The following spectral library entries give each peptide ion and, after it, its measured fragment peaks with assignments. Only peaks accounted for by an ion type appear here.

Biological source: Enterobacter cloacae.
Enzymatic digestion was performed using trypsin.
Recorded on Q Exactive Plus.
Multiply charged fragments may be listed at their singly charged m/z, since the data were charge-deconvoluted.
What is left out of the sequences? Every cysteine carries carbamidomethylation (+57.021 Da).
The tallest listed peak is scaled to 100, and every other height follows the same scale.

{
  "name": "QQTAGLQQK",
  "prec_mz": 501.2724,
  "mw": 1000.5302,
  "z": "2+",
  "peakList": [[74.061, 17, "T immonium"], [84.045, 43, "Q-NH3 immonium"], [84.082, 28, "K-NH3 immonium"], [86.097, 29, "L/I immonium"], [101.072, 53, "a1"], [129.066, 39, "internal AG"], [129.103, 58, "y1-H2O"], [130.087, 21, "y1-NH3"], [147.113, 61, "y1"], [239.115, 29, "b2-H2O"], [240.098, 63, "b2-NH3"], [257.126, 23, "b2"], [257.160, 15, "y2-H2O"], [258.145, 79, "y2-NH3"], [275.172, 23, "y2"], [341.146, 34, "b3-NH3"], [385.221, 19, "y3-H2O"], [386.204, 31, "y3-NH3"], [468.220, 16, "b5-H2O"], [469.203, 14, "b5-NH3"], [573.337, 100, "y5"], [581.305, 36, "b6-H2O"], [644.374, 52, "y6"], [709.364, 23, "b7-H2O"], [745.422, 81, "y7"]]
}
Assignment confidence: 99%

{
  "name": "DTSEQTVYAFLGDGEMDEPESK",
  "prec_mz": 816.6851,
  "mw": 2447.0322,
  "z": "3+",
  "peakList": [[187.072, 6, "internal GE"], [189.087, 10, "a2"], [199.072, 6, "b2-H2O"], [217.082, 11, "b2"], [227.103, 6, "internal EP"], [234.145, 19, "y2"], [286.103, 6, "b3-H2O"], [314.135, 6, "internal PES"], [382.176, 8, "internal YAF"], [460.241, 91, "y4"], [571.274, 18, "y5-H2O"], [589.284, 24, "y5"], [644.251, 11, "b6-H2O"], [662.265, 7, "b6"], [704.310, 31, "y6"], [743.319, 23, "b7-H2O"], [761.335, 16, "b7"], [835.349, 45, "y7"], [906.376, 7, "b8-H2O"], [924.393, 13, "b8"], [964.391, 10, "y8"], [977.419, 20, "b9-H2O"], [995.431, 24, "b9"], [1021.413, 37, "y9"], [1124.492, 10, "b10-H2O"], [1136.442, 22, "y10"], [1175.447, 14, "y11-H2O"], [1193.463, 100, "y11"], [1306.547, 23, "y12"], [1453.607, 6, "y13"]]
}
Assignment confidence: 99%

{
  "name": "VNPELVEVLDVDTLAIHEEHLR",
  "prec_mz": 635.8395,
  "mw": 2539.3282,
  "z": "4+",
  "peakList": [[175.120, 13, "y1"], [187.109, 10, "internal DV-CO"], [197.093, 8, "b2-NH3"], [199.109, 9, "internal PE-CO"], [201.124, 10, "internal VE-CO"], [214.120, 16, "b2"], [215.104, 7, "internal DV"], [227.104, 23, "internal PE"], [229.119, 16, "internal VE"], [328.188, 8, "internal VEV"], [340.188, 31, "internal PEL"], [401.203, 10, "internal DTLA"], [410.709, 13, "y6 2+"], [425.264, 10, "y3"], [440.214, 8, "b4"], [536.276, 11, "b5-NH3"], [553.303, 39, "b5"], [559.317, 17, "y9 2+"], [568.302, 24, "internal PELVE"], [652.371, 17, "b6"], [683.351, 32, "y5"], [781.413, 38, "b7"], [820.411, 87, "y6"], [933.495, 52, "y7"], [1004.532, 76, "y8"], [1117.618, 14, "y9"], [1218.665, 47, "y10"], [1333.700, 96, "y11"], [1432.759, 43, "y12"], [1529.775, 17, "y13-H2O"], [1547.788, 100, "y13"], [1660.872, 43, "y14"], [1759.948, 28, "y15"], [1888.983, 14, "y16"], [1988.060, 8, "y17"]]
}
Assignment confidence: 99%

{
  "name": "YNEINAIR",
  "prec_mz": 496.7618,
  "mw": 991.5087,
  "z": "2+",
  "peakList": [[84.045, 11, "E-H2O immonium"], [86.097, 52, "L/I immonium"], [102.056, 4, "E immonium"], [136.076, 100, "Y immonium"], [175.119, 28, "y1"], [244.093, 6, "internal NE"], [261.087, 10, "b2-NH3"], [278.114, 18, "b2"], [288.204, 5, "y2"], [359.241, 8, "y3"], [390.131, 4, "b3-NH3"], [407.157, 7, "b3"], [473.284, 43, "y4"], [586.368, 31, "y5"], [697.397, 4, "y6-H2O"], [715.412, 46, "y6"], [812.426, 6, "y7-NH3"], [829.458, 25, "y7"]]
}
Assignment confidence: 99%